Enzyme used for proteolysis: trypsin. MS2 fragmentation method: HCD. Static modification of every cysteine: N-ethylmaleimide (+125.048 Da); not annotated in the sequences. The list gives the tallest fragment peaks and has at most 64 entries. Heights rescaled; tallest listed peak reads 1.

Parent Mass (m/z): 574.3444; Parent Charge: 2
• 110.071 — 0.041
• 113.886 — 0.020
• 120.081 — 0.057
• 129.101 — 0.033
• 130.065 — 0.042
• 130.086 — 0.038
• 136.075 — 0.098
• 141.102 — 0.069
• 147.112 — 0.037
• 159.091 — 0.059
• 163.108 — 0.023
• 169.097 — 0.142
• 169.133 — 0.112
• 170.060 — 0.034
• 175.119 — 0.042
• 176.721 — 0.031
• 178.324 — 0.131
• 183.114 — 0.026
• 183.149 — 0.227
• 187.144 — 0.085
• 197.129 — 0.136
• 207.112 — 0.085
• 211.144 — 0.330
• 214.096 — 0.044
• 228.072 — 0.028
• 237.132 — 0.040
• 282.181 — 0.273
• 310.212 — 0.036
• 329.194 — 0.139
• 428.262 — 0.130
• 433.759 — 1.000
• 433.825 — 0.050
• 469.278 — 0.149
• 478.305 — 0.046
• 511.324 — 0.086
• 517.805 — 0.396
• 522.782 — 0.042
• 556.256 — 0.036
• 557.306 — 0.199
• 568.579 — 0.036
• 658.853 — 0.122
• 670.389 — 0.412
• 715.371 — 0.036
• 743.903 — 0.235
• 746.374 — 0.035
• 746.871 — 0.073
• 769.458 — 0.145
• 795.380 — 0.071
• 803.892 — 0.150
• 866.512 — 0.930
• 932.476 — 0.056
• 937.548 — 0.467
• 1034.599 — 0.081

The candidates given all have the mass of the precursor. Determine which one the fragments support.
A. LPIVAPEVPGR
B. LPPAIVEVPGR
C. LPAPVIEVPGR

C, peptide LPAPVIEVPGR. Count of matched b and y ions: 9 for A, 10 for B and 15 for C.

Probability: 99%
Annotated peaks:
- 141.10: PA-CO internal
- 169.10: PA internal
- 169.13: PV-CO internal
- 175.12: y1
- 183.15: a2
- 197.13: PV internal
- 211.14: b2
- 282.18: b3
- 310.21: PVI internal
- 329.19: y3
- 428.26: y4
- 433.76: y8++
- 469.28: y9++
- 478.31: b5
- 517.81: y10++
- 557.31: y5
- 670.39: y6
- 769.46: y7
- 866.51: y8
- 937.55: y9
- 1034.60: y10